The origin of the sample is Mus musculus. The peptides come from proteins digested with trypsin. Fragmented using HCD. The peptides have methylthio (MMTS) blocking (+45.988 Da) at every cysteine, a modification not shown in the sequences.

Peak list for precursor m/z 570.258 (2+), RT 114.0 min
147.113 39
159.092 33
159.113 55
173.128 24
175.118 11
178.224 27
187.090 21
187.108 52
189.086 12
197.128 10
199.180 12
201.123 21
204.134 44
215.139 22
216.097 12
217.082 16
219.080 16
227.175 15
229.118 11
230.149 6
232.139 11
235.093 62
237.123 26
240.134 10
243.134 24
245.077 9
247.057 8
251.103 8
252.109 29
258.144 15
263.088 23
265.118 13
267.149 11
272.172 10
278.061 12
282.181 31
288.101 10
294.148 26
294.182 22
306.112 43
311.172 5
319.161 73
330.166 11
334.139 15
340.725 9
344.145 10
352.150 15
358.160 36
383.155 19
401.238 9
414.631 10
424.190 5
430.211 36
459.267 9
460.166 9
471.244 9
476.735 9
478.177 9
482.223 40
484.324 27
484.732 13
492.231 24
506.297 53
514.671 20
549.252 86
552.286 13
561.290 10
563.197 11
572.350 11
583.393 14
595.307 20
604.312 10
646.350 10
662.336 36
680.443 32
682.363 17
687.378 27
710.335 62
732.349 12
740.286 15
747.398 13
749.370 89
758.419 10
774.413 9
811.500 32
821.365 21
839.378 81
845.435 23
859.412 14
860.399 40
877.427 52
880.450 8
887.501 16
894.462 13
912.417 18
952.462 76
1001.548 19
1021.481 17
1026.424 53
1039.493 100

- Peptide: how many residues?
  10 residues.

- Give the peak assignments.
  y1 at 147.113, y4 at 492.231, y5 at 549.252, y6 at 662.336, y7 at 749.370, y8 at 877.427, y9 at 1026.424, b2 at 263.088, b4 at 478.177, y8-H2O at 859.412, y8-NH3 at 860.399, y8-H2O++ at 430.211, b2-H2O at 245.077, b4-H2O at 460.166, a2 at 235.093, internal-SLG-H2O at 240.134, internal-SLG at 258.144

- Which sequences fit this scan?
  LCQSLGPCVK, 99%

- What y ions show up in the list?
  y1, y4, y5, y6, y7, y8 and y9.